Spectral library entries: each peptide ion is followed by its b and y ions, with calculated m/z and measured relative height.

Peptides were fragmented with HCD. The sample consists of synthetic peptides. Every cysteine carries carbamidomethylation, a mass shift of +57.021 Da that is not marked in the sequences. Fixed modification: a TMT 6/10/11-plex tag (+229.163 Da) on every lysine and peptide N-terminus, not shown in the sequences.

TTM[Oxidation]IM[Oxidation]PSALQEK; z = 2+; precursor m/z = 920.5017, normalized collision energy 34
331.218 : 50 b1;
376.276 : 83 y1;
432.266 : 44 b2;
501.295 : 6 y7++;
505.318 : 44 y2;
579.301 : 33 b3;
633.377 : 44 y3;
692.385 : 33 b4;
746.461 : 28 y4;
817.498 : 22 y5;
839.420 : 17 b5;
904.530 : 11 y6;
1001.583 : 100 y7;
1148.618 : 6 y8

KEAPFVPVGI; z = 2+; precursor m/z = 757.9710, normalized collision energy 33
189.123 : 2 y2;
288.192 : 4 y3;
385.245 : 50 y4;
484.313 : 3 y5;
516.318 : 41 b5++;
565.852 : 100 b6++;
587.428 : 2 b1;
614.379 : 11 b7++;
663.913 : 21 b8++;
692.424 : 7 b9++;
716.471 : 4 b2;
787.508 : 8 b3;
1031.629 : 12 b5;
1130.697 : 30 b6

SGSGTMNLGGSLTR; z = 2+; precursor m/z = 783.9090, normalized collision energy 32
175.119 : 100 y1;
276.167 : 11 y2;
317.202 : 48 b1;
374.224 : 21 b2;
389.251 : 8 y3;
461.256 : 25 b3;
476.283 : 4 y4;
518.277 : 18 b4;
533.304 : 9 y5;
590.326 : 34 y6;
619.325 : 34 b5;
703.410 : 19 y7;
817.453 : 24 y8;
864.408 : 85 b7;
948.493 : 23 y9;
977.492 : 42 b8;
1034.514 : 24 b9;
1049.541 : 13 y10;
1091.535 : 22 b10;
1106.562 : 25 y11;
1178.567 : 42 b11;
1193.594 : 19 y12;
1250.616 : 64 y13;
1291.651 : 22 b12;
1392.699 : 48 b13

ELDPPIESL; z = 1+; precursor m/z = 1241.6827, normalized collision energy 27
359.213 : 4 b1;
472.297 : 5 b2;
558.313 : 1 y5;
587.324 : 100 b3;
655.366 : 41 y6;
684.377 : 5 b4;
770.393 : 1 y7;
894.513 : 4 b6;
1023.556 : 8 b7

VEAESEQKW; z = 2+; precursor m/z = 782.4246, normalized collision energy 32
329.239 : 39 b1;
458.281 : 46 b2;
529.318 : 24 b3;
562.355 : 24 y2;
658.361 : 41 b4;
680.380 : 100 b8++;
690.414 : 30 y3;
745.393 : 19 b5;
819.456 : 15 y4;
874.436 : 39 b6;
906.488 : 44 y5;
1002.494 : 36 b7;
1035.531 : 22 y6;
1106.568 : 33 y7;
1235.611 : 67 y8

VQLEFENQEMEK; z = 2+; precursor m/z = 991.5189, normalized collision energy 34
329.239 : 97 b1;
376.276 : 81 y1;
457.297 : 100 b2;
505.318 : 35 y2;
570.381 : 47 b3;
636.359 : 45 y3;
699.424 : 74 b4;
765.401 : 23 y4;
846.492 : 21 b5;
893.460 : 16 y5;
975.535 : 32 b6;
1007.503 : 32 y6;
1089.578 : 14 b7;
1136.546 : 21 y7;
1217.636 : 11 b8;
1283.614 : 30 y8;
1346.679 : 16 b9;
1412.656 : 17 y9;
1477.719 : 8 b10;
1525.741 : 11 y10;
1606.762 : 6 b11;
1653.799 : 11 y11

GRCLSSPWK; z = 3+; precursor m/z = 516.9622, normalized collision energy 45
222.150 : 26 b2++;
287.192 : 8 b1;
302.165 : 14 b3++;
330.208 : 10 y3++;
358.707 : 2 b4++;
376.276 : 100 y1;
402.223 : 8 b5++;
417.240 : 2 y5++;
443.293 : 18 b2;
445.739 : 10 b6++;
494.266 : 5 b7++;
562.355 : 74 y2;
587.305 : 18 b8++;
603.323 : 3 b3;
659.408 : 47 y3;
746.440 : 11 y4;
803.440 : 7 b5;
833.472 : 9 y5;
890.472 : 6 b6;
946.556 : 2 y6;
987.524 : 3 b7;
1106.587 : 1 y7;
1173.604 : 2 b8

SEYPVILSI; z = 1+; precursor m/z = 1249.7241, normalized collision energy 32
219.134 : 2 y2;
317.202 : 12 b1;
446.245 : 76 b2;
609.308 : 100 b3;
641.423 : 6 y6;
706.361 : 31 b4;
805.429 : 91 b5;
918.513 : 75 b6;
1031.597 : 32 b7;
1118.630 : 10 b8

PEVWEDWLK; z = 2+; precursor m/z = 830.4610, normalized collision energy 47
327.223 : 2 b1;
376.276 : 40 y1;
456.266 : 100 b2;
489.360 : 16 y2;
555.334 : 29 b3;
675.439 : 12 y3;
741.413 : 8 b4;
790.466 : 3 y4;
870.456 : 4 b5;
919.509 : 2 y5;
985.483 : 18 b6;
1105.588 : 1 y6;
1171.562 : 1 b7

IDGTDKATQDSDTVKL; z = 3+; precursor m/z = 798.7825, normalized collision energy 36
132.102 : 7 y1;
245.184 : 10 y2++;
343.254 : 21 b1;
458.281 : 60 b2;
489.360 : 35 y2;
544.821 : 15 b6++;
580.340 : 25 b7++;
588.428 : 11 y3;
630.864 : 10 b8++;
689.476 : 52 y4;
694.893 : 13 b9++;
752.406 : 100 b10++;
832.485 : 72 y11++;
853.436 : 45 b12++;
891.535 : 44 y6;
903.960 : 19 b13++;
953.494 : 13 b14++;
969.033 : 38 y14++;
1006.562 : 20 y7;
1026.547 : 24 y15++;
1235.668 : 11 y9